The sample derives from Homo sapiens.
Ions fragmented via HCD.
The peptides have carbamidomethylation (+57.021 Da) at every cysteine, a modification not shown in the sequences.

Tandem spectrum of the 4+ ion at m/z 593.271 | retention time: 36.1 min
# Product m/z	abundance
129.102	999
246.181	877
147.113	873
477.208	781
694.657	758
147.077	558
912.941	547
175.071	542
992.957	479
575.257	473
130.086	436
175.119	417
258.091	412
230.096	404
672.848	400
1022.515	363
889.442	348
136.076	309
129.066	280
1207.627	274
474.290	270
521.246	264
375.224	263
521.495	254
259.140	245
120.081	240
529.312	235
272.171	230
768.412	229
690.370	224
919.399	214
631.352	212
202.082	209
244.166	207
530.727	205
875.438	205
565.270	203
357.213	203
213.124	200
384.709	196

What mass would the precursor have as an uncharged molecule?
By the relation M = (m/z − 1.00728) × 4, M is 2369.055 Da.

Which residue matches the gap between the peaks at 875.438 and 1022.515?
Taking the difference yields 147.077, in agreement with phenylalanine (F), residue mass 147.068.

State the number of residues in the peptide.
Its length is 21 residues.

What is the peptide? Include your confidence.
SSNPCSETYHGKFANSEVEVK - 99%

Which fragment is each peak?
y1 = 147.113, y2 = 246.181, y3 = 375.224, y4 = 474.290, y6 = 690.370, y8 = 875.438, y9 = 1022.515, y11 = 1207.627, y12 2+ = 672.848, y16 2+ = 912.941, y17 2+ = 992.957, y18 3+ = 694.657, y18 4+ = 521.246, b2 = 175.071, y1-H2O = 129.102, y1-NH3 = 130.086, y3-H2O = 357.213, a2 = 147.077, SN internal = 202.082, PC-CO internal = 230.096, PC internal = 258.091, imm(F) = 120.081, imm(Y) = 136.076, y18 4+ isotope = 521.495